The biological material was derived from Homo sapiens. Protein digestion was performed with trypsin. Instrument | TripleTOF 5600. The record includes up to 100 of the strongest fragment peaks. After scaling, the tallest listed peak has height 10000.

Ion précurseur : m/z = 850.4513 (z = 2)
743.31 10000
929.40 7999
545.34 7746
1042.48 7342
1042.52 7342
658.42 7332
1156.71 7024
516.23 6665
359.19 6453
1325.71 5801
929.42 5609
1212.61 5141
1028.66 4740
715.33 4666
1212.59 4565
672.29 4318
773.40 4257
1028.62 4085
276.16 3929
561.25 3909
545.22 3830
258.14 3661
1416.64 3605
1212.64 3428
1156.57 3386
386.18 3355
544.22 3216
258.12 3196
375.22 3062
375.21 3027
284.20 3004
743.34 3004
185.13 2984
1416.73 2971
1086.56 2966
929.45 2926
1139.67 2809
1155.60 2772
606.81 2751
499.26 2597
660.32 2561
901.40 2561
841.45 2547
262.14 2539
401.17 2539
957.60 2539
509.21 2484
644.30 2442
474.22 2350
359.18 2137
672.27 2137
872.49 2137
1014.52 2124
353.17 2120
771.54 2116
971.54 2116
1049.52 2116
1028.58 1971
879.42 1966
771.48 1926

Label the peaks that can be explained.
y2-H2O 258.14
y2 276.16
y3 375.22
internal QAW 386.18
a5 516.23
b5 544.22
y5 545.34
b11^2+ 606.81
y6 658.42
b6 672.27
b7 743.31
y7 771.48
p-H2O^2+ 841.45
a8 901.40
b8 929.40
y8 957.60
y9 1028.62
b9 1042.48
y10-NH3 1139.67
b11 1212.59

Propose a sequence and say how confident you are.
  YGEGHQAWIIGIVEK: almost certain, 99%

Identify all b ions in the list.
b5, b6, b7, b8, b9 and b11.

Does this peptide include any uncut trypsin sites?
Zero.